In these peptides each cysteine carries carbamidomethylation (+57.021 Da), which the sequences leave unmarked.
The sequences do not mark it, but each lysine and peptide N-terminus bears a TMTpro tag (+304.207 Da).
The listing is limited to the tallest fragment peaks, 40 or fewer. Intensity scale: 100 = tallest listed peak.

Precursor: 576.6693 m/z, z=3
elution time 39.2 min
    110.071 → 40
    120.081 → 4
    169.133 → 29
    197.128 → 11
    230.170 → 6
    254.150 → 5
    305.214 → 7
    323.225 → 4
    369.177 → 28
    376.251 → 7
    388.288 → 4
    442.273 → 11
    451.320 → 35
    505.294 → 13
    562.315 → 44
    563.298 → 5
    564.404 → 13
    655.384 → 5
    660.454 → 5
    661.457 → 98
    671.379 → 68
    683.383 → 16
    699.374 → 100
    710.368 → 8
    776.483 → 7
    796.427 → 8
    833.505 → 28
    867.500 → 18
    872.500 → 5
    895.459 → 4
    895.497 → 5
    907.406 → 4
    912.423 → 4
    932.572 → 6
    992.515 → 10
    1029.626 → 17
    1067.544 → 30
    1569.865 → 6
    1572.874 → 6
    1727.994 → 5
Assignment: AEGHPVGDPLK, 0.99
Mods: only the fixed ones
Formula: C65[13C]14H128N16[15N]4O22
Calculated monoisotopic mass: 1726.9863 Da
Intensity explained: 86%
Bonds covered: 10 of 10
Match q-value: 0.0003
Protein: Leucine-rich PPR motif-containing protein, mitochondrial (Lrpprc, Q5SGE0)
Protein positions: 672-682
Peak assignments: 451.320: y1; 564.404: y2; 661.457: y3; 776.483: y4; 833.505: y5; 932.572: y6; 1029.626: y7; 376.251: b1; 505.294: b2; 562.315: b3; 699.374: b4; 796.427: b5; 895.497: b6; 1067.544: b8; 671.379: a4; 867.500: a6; 1727.994: p; 169.133: internal PV-CO; 197.128: internal PV; 254.150: internal PVG; 369.177: internal PVGD; 110.071: H immonium; 305.214: cleaved tag

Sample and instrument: Sample origin: Rattus norvegicus. Sample conditions: material: hippocampus; time: young adult (8 weeks old at start); tmt mix: ethanol gavage and water gavage rats; fraction: 20. Proteins were proteolysed with trypsin. Measured on Q Exactive HF.